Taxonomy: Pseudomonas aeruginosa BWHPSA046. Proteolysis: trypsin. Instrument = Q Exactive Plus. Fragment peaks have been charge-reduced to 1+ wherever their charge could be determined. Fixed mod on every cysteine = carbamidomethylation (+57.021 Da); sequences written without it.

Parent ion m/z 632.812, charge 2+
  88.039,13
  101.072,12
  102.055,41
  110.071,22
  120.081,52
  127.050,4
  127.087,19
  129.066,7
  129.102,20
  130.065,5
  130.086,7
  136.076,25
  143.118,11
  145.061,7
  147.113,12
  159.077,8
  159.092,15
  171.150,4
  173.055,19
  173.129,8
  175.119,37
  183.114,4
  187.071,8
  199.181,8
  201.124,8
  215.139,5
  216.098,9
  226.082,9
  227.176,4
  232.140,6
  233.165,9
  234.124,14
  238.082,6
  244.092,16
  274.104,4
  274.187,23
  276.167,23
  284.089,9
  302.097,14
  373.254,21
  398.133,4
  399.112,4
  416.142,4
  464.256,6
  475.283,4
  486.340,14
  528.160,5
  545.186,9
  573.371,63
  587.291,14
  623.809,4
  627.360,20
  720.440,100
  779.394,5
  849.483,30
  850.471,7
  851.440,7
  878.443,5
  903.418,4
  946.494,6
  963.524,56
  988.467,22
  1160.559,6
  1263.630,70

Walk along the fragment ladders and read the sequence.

The 2+ precursor ion, m/z 632.812, has neutral mass 1263.609 Da.

y ions read from the C-terminal end; the starting point is water plus a proton (19.018):
y1 175.119: +156.101 = R
y2 274.187: +99.068 = V
y3 373.254: +99.067 = V
y4 486.340: +113.086 = L/I
y5 573.371: +87.031 = S
y6 720.440: +147.069 = F
y7 849.483: +129.043 = E
y8 963.524: +114.041 = N
MH+ - last y ion: 301.09 = possibly D + W

b ladder, starting at 1.007 for a proton, read from the N-terminus:
b2 173.055: +172.048 = possibly D + G
b3 302.097: +129.042 = E
b4 416.142: +114.045 = N
b5 545.186: +129.044 = E

That gives (172.048 Da)ENEFSLVVR; these steps do not settle the rest. L is written for L/I.

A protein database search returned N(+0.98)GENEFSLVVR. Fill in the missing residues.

Gap 172.048 -> N(+0.98)G (172.048)
The whole peptide comes to 1263.610 Da, against 1263.609 measured.

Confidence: 98%
Fragment ions:
88.039	a1
102.055	immonium E
120.081	immonium F
145.061	a2
159.077	internal-GE-CO
173.055	b2
173.129	internal-SL-CO
175.119	y1
183.114	internal-SL-H2O
187.071	internal-GE
201.124	internal-SL
216.098	internal-EN-CO
226.082	internal-EN-H2O
244.092	internal-EN
274.104	a3
274.187	y2
284.089	b3-H2O
302.097	b3
373.254	y3
398.133	b4-H2O
399.112	b4-NH3
416.142	b4
486.340	y4
528.160	b5-NH3
545.186	b5
573.371	y5
623.809	p-H2O++
720.440	y6
849.483	y7
946.494	y8-NH3
963.524	y8